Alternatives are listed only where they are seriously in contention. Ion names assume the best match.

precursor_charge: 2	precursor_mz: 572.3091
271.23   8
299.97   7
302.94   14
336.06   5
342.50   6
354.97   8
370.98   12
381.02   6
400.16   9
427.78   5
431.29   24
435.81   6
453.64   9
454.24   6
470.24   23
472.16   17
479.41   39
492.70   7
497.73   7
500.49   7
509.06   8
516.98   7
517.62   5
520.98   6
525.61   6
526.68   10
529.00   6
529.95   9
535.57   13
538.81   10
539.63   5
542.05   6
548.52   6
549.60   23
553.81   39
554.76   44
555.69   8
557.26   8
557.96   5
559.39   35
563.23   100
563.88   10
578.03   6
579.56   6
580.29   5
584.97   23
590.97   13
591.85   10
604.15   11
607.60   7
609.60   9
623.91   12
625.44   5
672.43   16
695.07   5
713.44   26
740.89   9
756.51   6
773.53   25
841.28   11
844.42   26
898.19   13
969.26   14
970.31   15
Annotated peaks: b3 = 299.97; y3 = 302.94; b4 = 370.98; y4 = 431.29; b5-H2O = 454.24; b5 = 472.16; y9 2+ = 479.41; a6 = 557.26; y5 = 559.39; parent-H2O 2+ = 563.23; y6 = 672.43; b7 = 713.44; y7 = 773.53; b8 = 841.28; y8 = 844.42; b9 = 898.19; b10 = 969.26
Ranking: {"ADIATLQQGAR": "99%"}
Modifications: none; Calculated mass: 1142.6044 Da; Precursor error: -0.6 ppm; Matched intensity: 45%; Cleavages seen: 9 of 10; From protein: Flagellin (Defa_13860, A0ABQ0E804); Measured neutral mass: 1142.604 Da; Order not fixed by the main ion series: A1-D2

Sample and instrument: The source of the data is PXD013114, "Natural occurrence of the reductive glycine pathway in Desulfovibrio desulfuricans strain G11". The sample was obtained from Desulfovibrio falkowii. Conditions of this sample: strain: G11 (DSM 7057); material: cells; medium: heterotrophic (acetate/H2/CO2/sulphate); time: late exponential phase. The peptides come from proteins digested with trypsin. The instrument in this experiment was LTQ Orbitrap; ions were fragmented by CID. Low-resolution MS/MS; allow 0.5 m/z on fragment masses.